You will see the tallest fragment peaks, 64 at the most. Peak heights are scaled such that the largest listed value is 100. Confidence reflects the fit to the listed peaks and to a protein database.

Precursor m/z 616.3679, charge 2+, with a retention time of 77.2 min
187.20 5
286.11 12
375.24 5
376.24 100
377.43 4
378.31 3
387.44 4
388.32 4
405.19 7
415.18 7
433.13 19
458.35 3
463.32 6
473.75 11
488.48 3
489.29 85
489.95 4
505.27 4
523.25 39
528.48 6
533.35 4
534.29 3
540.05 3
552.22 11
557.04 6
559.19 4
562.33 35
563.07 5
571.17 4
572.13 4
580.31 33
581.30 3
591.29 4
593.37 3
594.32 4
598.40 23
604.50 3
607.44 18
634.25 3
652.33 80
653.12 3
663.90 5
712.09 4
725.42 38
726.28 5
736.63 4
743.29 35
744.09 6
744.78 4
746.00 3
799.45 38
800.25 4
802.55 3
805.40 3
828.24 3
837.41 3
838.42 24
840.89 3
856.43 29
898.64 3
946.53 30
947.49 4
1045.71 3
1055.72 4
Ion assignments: 376.24 = y(1) | 489.29 = y(2) | 652.33 = y(3) | 799.45 = y(4) | 946.53 = y(5) | 473.75 = y(5)++ | 1045.71 = y(6) | 523.25 = y(6)++ | 187.20 = b(2) | 286.11 = b(3) | 433.13 = b(4) | 580.31 = b(5) | 743.29 = b(6) | 856.43 = b(7) | 415.18 = b(4)-H2O | 562.33 = b(5)-H2O | 838.42 = b(7)-H2O | 405.19 = a(4) | 552.22 = a(5) | 607.44 = prec-H2O++ | 377.43 = y(1) M+1 | 581.30 = b(5) M+1 | 947.49 = y(5) M+1
Putative peptide: SVVFFYIK(tmt) - 99%
Chemical formula: C60[13C]4H95N10[15N]O13
Monoisotopic mass: 1230.7215 Da
Precursor error: -0.2 ppm
Matched intensity: 75%
Bond coverage: 6 of 7
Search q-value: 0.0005
Order not fixed by the main ion series: S1-V2

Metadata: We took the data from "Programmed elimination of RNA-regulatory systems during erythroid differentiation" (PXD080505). The study's record names Homo sapiens and Mus musculus. The study asks how the CTLH (GID) ubiquitin ligase complex, directed by YPEL5, eliminates RNA-regulatory proteins during late erythropoiesis. These runs are the 12 basic reversed-phase fractions of one TMT-multiplexed proteomics experiment on sorted blood reticulocytes, apparently comparing mice deficient in UBE2H or MAEA (CTLH pathway components) with controls. The sample: material: sorted blood reticulocytes; method: TMT multiplexed, SPS-MS3 with FAIMS; fraction: BPRP fraction 04. The protein sample was treated with trypsin for digestion. Fragmentation by CID. MS2 resolution: low (0.5 m/z tolerance).